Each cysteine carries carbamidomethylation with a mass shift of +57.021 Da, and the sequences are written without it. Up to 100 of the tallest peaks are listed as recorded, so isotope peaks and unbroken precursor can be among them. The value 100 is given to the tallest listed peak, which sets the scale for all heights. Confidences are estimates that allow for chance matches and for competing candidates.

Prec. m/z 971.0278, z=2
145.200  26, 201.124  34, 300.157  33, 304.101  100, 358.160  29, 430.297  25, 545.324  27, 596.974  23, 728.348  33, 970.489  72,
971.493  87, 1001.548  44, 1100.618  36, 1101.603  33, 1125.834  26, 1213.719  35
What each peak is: {"430.297": "y3", "545.324": "y4", "1001.548": "y8", "1100.618": "y9", "1213.719": "y10", "300.157": "b3", "728.348": "b7", "201.124": "a2", "358.160": "int. DEL"}
Candidates, best first: {"DLADELALVDVIEDK[Acetyl]LK": "85%", "DLADELALVDVIEDKLK[Acetyl]": "5%"}
Same sequence; the site is what is uncertain.
Modifications: acetylation on K15; Monoisotopic mass: 1940.0354 Da; Explained intensity: 45%; Bond coverage: 6 of 16; Organism: Homo sapiens; Measured neutral mass: 1940.041 Da; Order taken from the database: D1-A3, D4-A7, D10-E13, K15-K17

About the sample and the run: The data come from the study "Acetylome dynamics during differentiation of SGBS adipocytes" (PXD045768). The sample material stems from Homo sapiens. Recorded for this sample: strain: SGBS; material: differentiating adipocytes (cells); treatment: adipogenic differentiation; extract: acetyl-lysine immunoaffinity enriched peptides. Enzyme used for proteolysis: trypsin. Recorded on Q Exactive HF.